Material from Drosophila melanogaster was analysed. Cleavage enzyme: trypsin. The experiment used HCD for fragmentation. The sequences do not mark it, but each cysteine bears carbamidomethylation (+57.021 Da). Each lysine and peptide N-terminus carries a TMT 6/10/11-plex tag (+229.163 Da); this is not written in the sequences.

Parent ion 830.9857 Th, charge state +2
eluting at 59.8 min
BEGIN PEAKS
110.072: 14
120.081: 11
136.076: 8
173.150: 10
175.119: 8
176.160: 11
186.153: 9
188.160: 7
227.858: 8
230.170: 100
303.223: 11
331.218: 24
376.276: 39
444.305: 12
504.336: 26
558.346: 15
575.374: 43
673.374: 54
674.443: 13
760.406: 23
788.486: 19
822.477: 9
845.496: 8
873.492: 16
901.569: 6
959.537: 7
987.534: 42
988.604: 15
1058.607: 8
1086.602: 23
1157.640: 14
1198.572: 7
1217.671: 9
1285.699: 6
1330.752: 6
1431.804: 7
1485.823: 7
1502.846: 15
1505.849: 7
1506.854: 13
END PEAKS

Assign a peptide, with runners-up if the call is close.
1. TLNDSLNVAQK [firm, 99%]

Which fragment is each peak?
m/z 230.170: tag ion
m/z 303.223: a1
m/z 331.218: b1
m/z 376.276: y1
m/z 444.305: b2
m/z 504.336: y2
m/z 558.346: b3
m/z 575.374: y3
m/z 673.374: b4
m/z 674.443: y4
m/z 760.406: b5
m/z 788.486: y5
m/z 822.477: prec-NH3^2
m/z 845.496: a6
m/z 873.492: b6
m/z 901.569: y6
m/z 959.537: a7
m/z 987.534: b7
m/z 988.604: y7
m/z 1058.607: a8
m/z 1086.602: b8
m/z 1157.640: b9
m/z 1217.671: y9
m/z 1285.699: b10
m/z 1330.752: y10

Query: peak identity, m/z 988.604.
Ion y7 is the peak at m/z 988.604: the last 7 residues (SLNVAQK), charge 1+.

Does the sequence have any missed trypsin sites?
There are none.